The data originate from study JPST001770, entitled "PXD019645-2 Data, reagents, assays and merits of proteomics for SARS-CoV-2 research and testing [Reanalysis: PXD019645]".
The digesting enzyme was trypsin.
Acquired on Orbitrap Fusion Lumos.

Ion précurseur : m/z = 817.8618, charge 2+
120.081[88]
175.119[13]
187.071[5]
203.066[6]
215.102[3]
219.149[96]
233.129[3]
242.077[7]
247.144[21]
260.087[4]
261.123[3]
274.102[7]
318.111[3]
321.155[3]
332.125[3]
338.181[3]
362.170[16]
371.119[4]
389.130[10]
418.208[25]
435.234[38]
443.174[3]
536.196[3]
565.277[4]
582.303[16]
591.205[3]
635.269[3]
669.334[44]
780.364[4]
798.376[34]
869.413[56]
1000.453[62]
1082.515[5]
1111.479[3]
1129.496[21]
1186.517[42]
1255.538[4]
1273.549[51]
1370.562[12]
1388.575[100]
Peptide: FVDSGEMAESFPYR 99%
Elemental formula: C73H103N17O24S
Theoretical neutral mass: 1633.7083 Da
Precursor mass error: +0.5 ppm
Share of listed intensity explained: 98%
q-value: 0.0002
Residues whose order the peaks leave open: F1-V2
Interpreted peaks: 1388.575 is y12; 219.149 is a2; 120.081 is imm F; 1000.453 is y8; 869.413 is y7; 1273.549 is y11; 669.334 is y5; 1186.517 is y10; 435.234 is y3; 798.376 is y6; 418.208 is y3-NH3; 247.144 is b2; 1129.496 is y9; 362.170 is b3; 582.303 is y4; 175.119 is y1; 1370.562 is y12-H2O; 389.130 is DSGE internal; 274.102 is SGE internal; 242.077 is DSG-H2O internal; 203.066 is DS internal; 187.071 is GE internal; 780.364 is y6-H2O; 565.277 is y4-NH3; 260.087 is DSG internal; 1255.538 is y11-H2O; 1111.479 is y9-H2O; 321.155 is y2-NH3; 318.111 is GEM internal; 338.181 is y2; 215.102 is VD internal; 261.123 is PY internal; 635.269 is b6; 332.125 is EMA internal; 233.129 is PY-CO internal